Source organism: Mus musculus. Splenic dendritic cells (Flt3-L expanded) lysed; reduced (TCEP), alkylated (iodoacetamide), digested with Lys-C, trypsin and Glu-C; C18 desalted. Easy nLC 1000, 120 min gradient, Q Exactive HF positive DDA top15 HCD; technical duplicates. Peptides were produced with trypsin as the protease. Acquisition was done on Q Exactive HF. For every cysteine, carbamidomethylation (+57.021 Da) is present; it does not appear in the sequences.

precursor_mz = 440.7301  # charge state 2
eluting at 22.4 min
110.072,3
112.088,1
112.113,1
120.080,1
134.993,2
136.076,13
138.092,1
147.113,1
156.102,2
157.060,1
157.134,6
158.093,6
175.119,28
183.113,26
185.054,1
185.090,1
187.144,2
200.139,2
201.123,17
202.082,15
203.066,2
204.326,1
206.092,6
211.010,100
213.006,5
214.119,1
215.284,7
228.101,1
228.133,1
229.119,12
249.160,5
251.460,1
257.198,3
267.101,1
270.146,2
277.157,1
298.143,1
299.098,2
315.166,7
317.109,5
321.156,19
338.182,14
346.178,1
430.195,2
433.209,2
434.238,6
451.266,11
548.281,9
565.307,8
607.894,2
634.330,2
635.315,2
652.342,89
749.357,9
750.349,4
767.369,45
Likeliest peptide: LDSNLYR
Probability: 99%
Calculated mass: 879.4450 Da
Matched intensity: 65%
Bond coverage: 6 of 6
From protein: Myosin-9 (Myh9, Q8VDD5)
Residues: 749-755
Organism: Mus musculus
Observed mass: 879.446 Da
Fragment matches:
| m/z | ion |
|---|---|
| 112.088 | Imm-R-NH3 |
| 136.076 | Imm-Y |
| 158.093 | y1-NH3 |
| 175.119 | y1 |
| 185.054 | internal DS-H2O |
| 200.139 | internal NL-CO |
| 201.123 | a2 |
| 202.082 | internal SN |
| 203.066 | internal DS |
| 228.133 | internal NL |
| 229.119 | b2 |
| 249.160 | internal LY-CO |
| 277.157 | internal LY |
| 298.143 | b3-H2O |
| 299.098 | internal DSN-H2O |
| 315.166 | internal SNL |
| 317.109 | internal DSN |
| 321.156 | y2-NH3 |
| 338.182 | y2 |
| 430.195 | b4 |
| 434.238 | y3-NH3 |
| 451.266 | y3 |
| 548.281 | y4-NH3 |
| 565.307 | y4 |
| 634.330 | y5-H2O |
| 635.315 | y5-NH3 |
| 652.342 | y5 |
| 749.357 | y6-H2O |
| 750.349 | y6-NH3 |
| 767.369 | y6 |